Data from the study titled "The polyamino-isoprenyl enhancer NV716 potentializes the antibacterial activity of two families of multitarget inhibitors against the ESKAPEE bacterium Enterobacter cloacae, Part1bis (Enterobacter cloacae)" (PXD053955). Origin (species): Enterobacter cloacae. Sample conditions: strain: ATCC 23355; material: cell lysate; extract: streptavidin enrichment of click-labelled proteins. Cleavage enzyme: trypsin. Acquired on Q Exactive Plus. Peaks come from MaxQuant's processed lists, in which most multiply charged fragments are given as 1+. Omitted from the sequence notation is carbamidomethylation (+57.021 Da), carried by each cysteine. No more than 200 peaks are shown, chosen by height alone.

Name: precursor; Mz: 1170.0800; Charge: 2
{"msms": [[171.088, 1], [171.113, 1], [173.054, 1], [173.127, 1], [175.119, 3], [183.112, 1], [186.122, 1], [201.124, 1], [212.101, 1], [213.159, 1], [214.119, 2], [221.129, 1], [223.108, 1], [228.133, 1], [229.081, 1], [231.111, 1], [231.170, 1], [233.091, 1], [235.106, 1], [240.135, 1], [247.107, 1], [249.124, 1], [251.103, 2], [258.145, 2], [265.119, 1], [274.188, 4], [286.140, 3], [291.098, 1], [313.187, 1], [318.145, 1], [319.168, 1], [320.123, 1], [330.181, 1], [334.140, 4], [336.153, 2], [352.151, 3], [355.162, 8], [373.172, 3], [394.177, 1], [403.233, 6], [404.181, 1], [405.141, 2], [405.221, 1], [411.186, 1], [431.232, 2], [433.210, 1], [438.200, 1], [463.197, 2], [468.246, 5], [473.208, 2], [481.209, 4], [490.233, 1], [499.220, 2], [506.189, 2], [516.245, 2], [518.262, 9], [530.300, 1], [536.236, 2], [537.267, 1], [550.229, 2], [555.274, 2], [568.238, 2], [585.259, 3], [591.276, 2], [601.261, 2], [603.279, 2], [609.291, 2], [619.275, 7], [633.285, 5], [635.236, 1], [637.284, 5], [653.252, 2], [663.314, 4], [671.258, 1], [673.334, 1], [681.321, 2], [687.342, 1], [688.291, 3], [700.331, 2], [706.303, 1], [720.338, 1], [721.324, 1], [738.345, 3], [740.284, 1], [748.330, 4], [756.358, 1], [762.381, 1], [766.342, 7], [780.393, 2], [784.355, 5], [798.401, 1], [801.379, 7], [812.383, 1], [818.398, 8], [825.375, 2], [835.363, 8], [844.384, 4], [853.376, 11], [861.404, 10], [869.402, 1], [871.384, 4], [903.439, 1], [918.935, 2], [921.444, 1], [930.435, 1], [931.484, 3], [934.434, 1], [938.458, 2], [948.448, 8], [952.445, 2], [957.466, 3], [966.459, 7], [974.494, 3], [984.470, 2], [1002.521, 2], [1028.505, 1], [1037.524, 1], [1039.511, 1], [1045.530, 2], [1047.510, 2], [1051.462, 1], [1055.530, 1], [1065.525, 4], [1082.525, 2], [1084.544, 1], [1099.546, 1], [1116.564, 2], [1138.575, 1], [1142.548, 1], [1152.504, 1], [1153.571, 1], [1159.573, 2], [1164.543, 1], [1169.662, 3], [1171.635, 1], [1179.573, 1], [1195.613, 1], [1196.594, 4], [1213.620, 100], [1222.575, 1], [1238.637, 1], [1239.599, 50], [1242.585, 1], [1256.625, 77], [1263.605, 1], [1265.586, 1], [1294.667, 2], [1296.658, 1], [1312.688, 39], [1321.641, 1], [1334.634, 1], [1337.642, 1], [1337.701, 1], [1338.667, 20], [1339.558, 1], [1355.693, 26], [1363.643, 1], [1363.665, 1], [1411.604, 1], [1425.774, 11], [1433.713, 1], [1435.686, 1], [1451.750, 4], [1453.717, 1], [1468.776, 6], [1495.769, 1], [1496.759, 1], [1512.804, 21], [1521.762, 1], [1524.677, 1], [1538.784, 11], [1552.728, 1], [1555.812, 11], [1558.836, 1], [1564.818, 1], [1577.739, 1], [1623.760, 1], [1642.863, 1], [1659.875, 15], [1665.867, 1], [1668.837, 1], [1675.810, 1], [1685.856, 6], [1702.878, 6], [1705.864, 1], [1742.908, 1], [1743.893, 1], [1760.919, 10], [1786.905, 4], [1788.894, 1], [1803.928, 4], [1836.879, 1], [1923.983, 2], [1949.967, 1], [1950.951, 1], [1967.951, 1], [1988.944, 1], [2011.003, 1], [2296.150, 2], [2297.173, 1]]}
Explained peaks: 175.119 y1; 274.188 y2; 403.233 y3; 518.262 y4; 633.285 y5; 861.404 y7; 974.494 y8; 1045.530 y9; 1159.573 y10; 1256.625 y11; 1355.693 y12; 1468.776 y13; 1555.812 y14; 1702.878 y15; 1803.928 y16; 173.054 b2; 286.140 b3; 373.172 b4; 536.236 b5; 637.284 b6; 784.355 b7; 871.384 b8; 984.470 b9; 844.384 y7-NH3; 957.466 y8-NH3; 1028.505 y9-NH3; 1142.548 y10-NH3; 1239.599 y11-NH3; 1338.667 y12-NH3; 1451.750 y13-NH3; 1538.784 y14-NH3; 1685.856 y15-NH3; 1786.905 y16-NH3; 1949.967 y17-NH3; 355.162 b4-H2O; 619.275 b6-H2O; 766.342 b7-H2O; 853.376 b8-H2O; 966.459 b9-H2O; 1065.525 b10-H2O; 258.145 a3; 609.291 a6; 756.358 a7; 171.113 internal GI; 173.127 internal IS-CO; 183.112 internal IS-H2O; 201.124 internal IS; 212.101 internal PN; 213.159 internal IV; 221.129 internal TF-CO; 223.108 internal SY-CO; 231.111 internal TF-H2O; 233.091 internal SY-H2O; 235.106 internal FS; 247.107 internal YT-H2O; 249.124 internal TF; 251.103 internal SY; 265.119 internal YT; 318.145 internal TFS-H2O; 334.140 internal SYT-H2O; 336.153 internal TFS; 352.151 internal SYT; 499.220 internal SYTF
Candidate peptides:
1. DGISYTFSIVPNALGK(+43.01)DDEVR | 85%
2. other | 15%
Precursor mass error: +0.6 ppm
Intensity explained: 49%
Precursor neutral mass: 2338.145 Da
Residues the ladder does not order: D1-G2, G15-K16